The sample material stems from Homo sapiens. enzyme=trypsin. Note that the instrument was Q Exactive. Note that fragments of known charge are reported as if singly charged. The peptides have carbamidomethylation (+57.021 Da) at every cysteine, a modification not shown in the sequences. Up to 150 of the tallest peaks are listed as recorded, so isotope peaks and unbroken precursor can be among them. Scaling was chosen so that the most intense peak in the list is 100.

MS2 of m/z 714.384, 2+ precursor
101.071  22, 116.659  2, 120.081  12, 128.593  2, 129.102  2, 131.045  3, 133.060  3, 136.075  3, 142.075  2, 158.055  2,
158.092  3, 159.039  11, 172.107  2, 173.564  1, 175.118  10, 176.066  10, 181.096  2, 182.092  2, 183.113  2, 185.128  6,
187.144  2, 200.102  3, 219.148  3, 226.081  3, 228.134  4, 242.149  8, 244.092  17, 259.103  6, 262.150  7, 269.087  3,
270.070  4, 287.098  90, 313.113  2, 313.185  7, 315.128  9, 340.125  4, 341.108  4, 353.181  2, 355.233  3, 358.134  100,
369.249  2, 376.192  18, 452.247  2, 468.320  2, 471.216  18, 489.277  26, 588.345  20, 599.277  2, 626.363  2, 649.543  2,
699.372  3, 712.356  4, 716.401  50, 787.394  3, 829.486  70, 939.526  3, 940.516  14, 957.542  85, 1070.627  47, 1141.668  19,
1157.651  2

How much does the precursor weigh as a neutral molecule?
1426.753 Da, the result of (m/z minus 1.00728) times 2.

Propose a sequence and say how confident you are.
1. (carb)-DQALQLQVLNSR | 90%

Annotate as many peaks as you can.
  175.118 y1
  262.150 y2
  376.192 y3
  489.277 y4
  588.345 y5
  716.401 y6
  829.486 y7
  957.542 y8
  1070.627 y9
  1141.668 y10
  159.039 b1
  287.098 b2
  358.134 b3
  471.216 b4
  599.277 b5
  712.356 b6
  158.092 y1-NH3
  699.372 y6-NH3
  939.526 y8-H2O
  940.516 y8-NH3
  626.363 y11-H2O^2
  269.087 b2-H2O
  270.070 b2-NH3
  340.125 b3-H2O
  341.108 b3-NH3
  131.045 a1
  259.103 a2
  172.107 int. QA-CO
  185.128 int. AL
  200.102 int. QA
  228.134 int. QV
  242.149 int. LQ
  313.185 int. QAL
  355.233 int. LQL
  101.071 imm Q

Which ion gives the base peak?
m/z 358.134 is identified as b3, representing the first 3 residues (DQA), charge 1+.

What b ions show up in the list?
b1, b2, b3, b4, b5 and b6.

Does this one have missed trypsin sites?
No missed sites.